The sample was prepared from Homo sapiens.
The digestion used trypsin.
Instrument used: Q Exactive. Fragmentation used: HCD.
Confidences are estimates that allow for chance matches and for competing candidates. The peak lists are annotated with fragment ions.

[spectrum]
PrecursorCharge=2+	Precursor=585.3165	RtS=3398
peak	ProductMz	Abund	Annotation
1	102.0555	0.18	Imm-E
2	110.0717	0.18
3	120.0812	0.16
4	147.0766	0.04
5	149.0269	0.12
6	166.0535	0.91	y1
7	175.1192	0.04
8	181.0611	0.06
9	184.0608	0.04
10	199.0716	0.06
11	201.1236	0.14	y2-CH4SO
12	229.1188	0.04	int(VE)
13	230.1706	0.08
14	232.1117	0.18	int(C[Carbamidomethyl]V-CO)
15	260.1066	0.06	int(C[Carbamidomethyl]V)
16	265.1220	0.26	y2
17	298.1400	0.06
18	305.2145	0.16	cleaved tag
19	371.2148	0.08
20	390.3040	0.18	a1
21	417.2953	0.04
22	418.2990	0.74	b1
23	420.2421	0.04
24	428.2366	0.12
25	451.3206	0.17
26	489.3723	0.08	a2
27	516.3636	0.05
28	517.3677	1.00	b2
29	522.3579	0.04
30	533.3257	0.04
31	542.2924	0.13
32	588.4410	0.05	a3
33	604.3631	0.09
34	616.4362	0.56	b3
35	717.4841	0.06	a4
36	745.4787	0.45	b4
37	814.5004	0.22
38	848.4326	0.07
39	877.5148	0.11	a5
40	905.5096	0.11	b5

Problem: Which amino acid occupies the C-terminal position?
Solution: That is methionine (M).

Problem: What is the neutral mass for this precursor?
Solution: In daltons, 1168.618, from (m/z − 1.00728) × 2.

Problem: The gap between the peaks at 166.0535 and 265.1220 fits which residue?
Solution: Spacing 99.0685 -> valine (V), residue mass 99.0684.

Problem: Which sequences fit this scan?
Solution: [TMTpro]-LVVEC[Carbamidomethyl]VM[Oxidation]
Certainty: 0.99
Runners-up: none